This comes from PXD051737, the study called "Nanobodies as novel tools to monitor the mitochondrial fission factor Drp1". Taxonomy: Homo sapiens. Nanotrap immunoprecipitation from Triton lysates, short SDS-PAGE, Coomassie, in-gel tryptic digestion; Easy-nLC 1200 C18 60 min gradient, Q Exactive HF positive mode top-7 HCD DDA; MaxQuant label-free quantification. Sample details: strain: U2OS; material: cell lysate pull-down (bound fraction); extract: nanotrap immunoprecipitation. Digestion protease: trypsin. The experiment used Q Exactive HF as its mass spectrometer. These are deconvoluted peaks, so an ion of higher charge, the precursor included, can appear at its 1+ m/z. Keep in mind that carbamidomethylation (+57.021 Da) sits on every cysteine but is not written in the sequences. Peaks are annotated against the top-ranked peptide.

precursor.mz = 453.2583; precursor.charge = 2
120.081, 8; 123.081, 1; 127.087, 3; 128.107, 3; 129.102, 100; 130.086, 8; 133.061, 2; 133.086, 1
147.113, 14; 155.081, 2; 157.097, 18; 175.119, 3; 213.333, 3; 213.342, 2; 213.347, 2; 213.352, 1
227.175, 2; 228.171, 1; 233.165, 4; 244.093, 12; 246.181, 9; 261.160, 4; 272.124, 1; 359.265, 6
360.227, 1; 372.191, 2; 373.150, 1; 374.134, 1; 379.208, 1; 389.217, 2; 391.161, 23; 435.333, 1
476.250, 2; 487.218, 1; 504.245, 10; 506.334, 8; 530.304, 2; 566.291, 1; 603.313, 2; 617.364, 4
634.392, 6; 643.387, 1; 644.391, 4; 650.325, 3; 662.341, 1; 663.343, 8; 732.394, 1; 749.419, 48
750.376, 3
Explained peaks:
| m/z | ion |
|---|---|
| 129.102 | a2 |
| 749.419 | y6 |
| 391.161 | internal DQF |
| 157.097 | b2 |
| 147.113 | y1 |
| 244.093 | internal DQ |
| 504.245 | internal DQFL |
| 246.181 | y2 |
| 506.334 | y4 |
| 130.086 | y1-17 |
| 120.081 | imm. F |
| 634.392 | y5 |
| 359.265 | y3 |
| 261.160 | internal FL |
| 233.165 | internal FL-28 |
| 617.364 | y5-17 |
| 389.217 | internal QFL |
| 272.124 | b3 |
| 732.394 | y6-17 |
| 360.227 | internal FLV |
| 228.171 | y2-18 |
First choice: GVDQFLVK
Estimated confidence: 0.99
Other candidates: n/a
Monoisotopic mass: 904.5018 Da
Intensity explained: 82%
Bonds covered: 6 of 7
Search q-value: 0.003
Measured neutral mass: 904.502 Da
Residues whose order the peaks leave open: G1-V2